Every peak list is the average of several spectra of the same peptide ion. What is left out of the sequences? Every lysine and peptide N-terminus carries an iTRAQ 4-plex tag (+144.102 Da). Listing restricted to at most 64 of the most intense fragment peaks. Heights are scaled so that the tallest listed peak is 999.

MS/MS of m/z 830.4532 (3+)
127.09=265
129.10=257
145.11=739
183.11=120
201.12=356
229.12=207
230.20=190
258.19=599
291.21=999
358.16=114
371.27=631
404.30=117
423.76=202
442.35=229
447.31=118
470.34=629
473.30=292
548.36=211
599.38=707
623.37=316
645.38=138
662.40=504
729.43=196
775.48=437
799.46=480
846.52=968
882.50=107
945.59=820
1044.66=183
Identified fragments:
145.11 → tag ion
201.12 → internal VE-CO
229.12 → internal VE
230.20 → a1
258.19 → b1
358.16 → internal VEE
371.27 → b2
423.76 → y6 2+
442.35 → a3
447.31 → y2
470.34 → b3
473.30 → y7 2+
548.36 → y3
599.38 → b4
623.37 → y10 2+
645.38 → y4-NH3
662.40 → y4
775.48 → y5
799.46 → b6
846.52 → y6
882.50 → b7-H2O
945.59 → y7
1044.66 → y8
Potential peptides:
* LIVEEATNDDNSVVALNTKR (confident, 99%)
Modifications: only the fixed ones
Monoisotopic mass: 2488.3377 Da
Intensity explained: 82%
Cleavages seen: 13 of 19

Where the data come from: Organism(s): Plasmodium falciparum. Fragmentation was carried out by HCD.